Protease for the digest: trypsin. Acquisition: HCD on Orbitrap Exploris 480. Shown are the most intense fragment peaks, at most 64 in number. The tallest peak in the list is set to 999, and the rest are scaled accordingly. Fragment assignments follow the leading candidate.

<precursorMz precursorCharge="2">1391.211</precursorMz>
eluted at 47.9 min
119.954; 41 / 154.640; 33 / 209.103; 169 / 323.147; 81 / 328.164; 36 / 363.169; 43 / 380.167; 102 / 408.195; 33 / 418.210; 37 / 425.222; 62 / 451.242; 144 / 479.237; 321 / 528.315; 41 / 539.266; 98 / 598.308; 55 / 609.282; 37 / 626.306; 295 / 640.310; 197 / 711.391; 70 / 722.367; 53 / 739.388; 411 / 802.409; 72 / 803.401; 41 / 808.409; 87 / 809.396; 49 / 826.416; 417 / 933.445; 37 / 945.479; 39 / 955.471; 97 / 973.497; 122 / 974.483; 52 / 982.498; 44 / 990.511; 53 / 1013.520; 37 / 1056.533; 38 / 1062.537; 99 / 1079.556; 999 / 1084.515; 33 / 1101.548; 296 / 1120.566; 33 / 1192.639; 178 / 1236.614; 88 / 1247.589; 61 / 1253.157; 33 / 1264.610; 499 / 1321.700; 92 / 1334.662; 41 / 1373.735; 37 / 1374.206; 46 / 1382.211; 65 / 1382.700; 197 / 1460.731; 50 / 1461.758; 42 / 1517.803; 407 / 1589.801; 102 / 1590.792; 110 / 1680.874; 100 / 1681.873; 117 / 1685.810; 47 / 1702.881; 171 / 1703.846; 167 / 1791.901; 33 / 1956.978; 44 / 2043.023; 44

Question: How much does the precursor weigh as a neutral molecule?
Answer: By the relation M = (m/z − 1.00728) × 2, M is 2780.407 Da.

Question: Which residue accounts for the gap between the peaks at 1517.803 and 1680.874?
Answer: The peaks are 163.071 apart, matching tyrosine (Y) with residue mass 163.063.

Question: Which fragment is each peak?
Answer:
425.222  y3 +FMK
539.266  y4 +N
640.310  y5 +T
982.498  y9
1079.556  y10 +P
1192.639  y11 +I
1321.700  y12 +E
1517.803  y14 +PV
1680.874  y15 +Y
209.103  b2 +AH
323.147  b3 +N
380.167  b4 +G
479.237  b5 +V
626.306  b6 +F
739.388  b7 +L
826.416  b8 +S
973.497  b9 +F
1101.548  b10 +Q
1264.610  b11 +Y
1460.731  b13 +PV
1702.881  b15 +EI
2043.023  b19
408.195  y3-NH3
1062.537  y10-NH3
1791.901  y16-NH3
609.282  b6-NH3
722.367  b7-NH3
808.409  b8-H2O
809.396  b8-NH3
955.471  b9-H2O
1084.515  b10-NH3
1247.589  b11-NH3
1685.810  b15-NH3
1013.520  b19-NH3 2+
451.242  a5
598.308  a6
711.391  a7
1236.614  a11
1382.211  p-H2O 2+
1382.700  p-NH3 2+
363.169  int. SFQ
418.210  int. NGVF
1681.873  y15 isotope

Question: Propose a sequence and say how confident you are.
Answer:
1. AHNGVFLSFQYPVEIPGVSVTNFMK (confidence 98%)